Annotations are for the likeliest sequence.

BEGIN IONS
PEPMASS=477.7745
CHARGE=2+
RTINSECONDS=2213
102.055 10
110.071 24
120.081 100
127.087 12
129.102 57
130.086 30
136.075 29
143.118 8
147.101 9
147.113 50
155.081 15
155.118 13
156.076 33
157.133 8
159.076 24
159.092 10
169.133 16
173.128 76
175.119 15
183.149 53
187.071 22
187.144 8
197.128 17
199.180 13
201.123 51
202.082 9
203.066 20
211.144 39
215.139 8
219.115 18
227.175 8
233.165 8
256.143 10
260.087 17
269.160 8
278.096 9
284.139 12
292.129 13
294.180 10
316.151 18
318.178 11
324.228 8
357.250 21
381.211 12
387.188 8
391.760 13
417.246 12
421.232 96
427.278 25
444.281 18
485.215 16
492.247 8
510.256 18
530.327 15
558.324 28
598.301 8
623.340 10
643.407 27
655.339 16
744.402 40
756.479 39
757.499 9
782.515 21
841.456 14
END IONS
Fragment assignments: {"y1": 147.113, "y3": 357.250, "y5": 558.324, "y6": 744.402, "y7": 841.456, "y7^2+": 421.232, "b2": 211.144, "b5": 598.301, "y1-H2O": 129.102, "y1-NH3": 130.086, "a2": 183.149, "internal-PWSN": 485.215, "immonium W": 159.092}
Top candidate: LPWSNPLK
Posterior probability: 0.98
Alternative assignments: none
Mods: none
Formula: C46H71N11O11
Precursor error: +1.0 ppm
Bond coverage: 5 of 7
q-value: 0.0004
From protein: tRNA (guanine(6)-N(2))-methyltransferase THUMP3 (THUMPD3, Q9BV44)
Organism: Homo sapiens
Observed mass: 953.534 Da

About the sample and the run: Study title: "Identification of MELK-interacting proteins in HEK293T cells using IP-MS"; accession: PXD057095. Sample origin: Homo sapiens. Recorded for this sample: strain: HEK293T; material: cell lysate; extract: anti-FLAG immunoprecipitate, 3×FLAG peptide eluate; time: 48 h after transfection. Protease for the digest: trypsin. How were the spectra acquired? On Q Exactive HF, using HCD.